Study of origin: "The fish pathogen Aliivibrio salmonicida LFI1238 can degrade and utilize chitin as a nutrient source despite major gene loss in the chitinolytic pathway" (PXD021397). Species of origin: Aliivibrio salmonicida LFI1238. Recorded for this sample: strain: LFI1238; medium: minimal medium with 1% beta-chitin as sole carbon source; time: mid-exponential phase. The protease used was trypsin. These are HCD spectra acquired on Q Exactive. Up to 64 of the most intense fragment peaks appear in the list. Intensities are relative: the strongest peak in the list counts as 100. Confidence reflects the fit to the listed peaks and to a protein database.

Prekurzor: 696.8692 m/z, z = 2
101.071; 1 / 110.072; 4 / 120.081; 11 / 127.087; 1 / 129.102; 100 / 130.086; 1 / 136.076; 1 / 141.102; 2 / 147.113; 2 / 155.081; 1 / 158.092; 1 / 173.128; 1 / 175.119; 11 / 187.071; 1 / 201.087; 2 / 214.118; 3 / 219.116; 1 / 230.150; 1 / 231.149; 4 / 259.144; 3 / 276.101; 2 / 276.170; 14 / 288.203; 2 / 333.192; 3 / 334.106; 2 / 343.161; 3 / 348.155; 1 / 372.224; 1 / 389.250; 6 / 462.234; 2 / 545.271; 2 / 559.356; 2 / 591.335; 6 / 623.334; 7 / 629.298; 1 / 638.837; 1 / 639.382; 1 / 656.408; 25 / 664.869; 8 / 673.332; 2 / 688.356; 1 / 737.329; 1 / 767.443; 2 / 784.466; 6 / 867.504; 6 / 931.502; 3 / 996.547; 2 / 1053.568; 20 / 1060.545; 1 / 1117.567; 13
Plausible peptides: {"FKGEM(+15.99)QPGITLR": "confident, 99%"}
Calculated monoisotopic mass: 1391.7231 Da
Precursor error: +0.5 ppm
Organism: Aliivibrio salmonicida
Stretches of unproven order: G8-I9
Peaks accounted for:
175.119	y1
288.203	y2
389.250	y3
559.356	y5
656.408	y6
784.466	y7
931.502	y8
1060.545	y9
1117.567	y10
623.334	y11^2+
276.170	b2
333.192	b3
462.234	b4
737.329	b6
158.092	y1-NH3
372.224	y3-NH3
639.382	y6-NH3
767.443	y7-NH3
867.504	y8-CH4SO
996.547	y9-CH4SO
1053.568	y10-CH4SO
591.335	y11-CH4SO^2+
259.144	b2-NH3
545.271	b5-CH4SO
673.332	b6-CH4SO
664.869	prec-CH4SO^2+
688.356	prec-NH3^2+
334.106	internal GEM(+15.99)
101.071	Imm-Q
120.081	Imm-F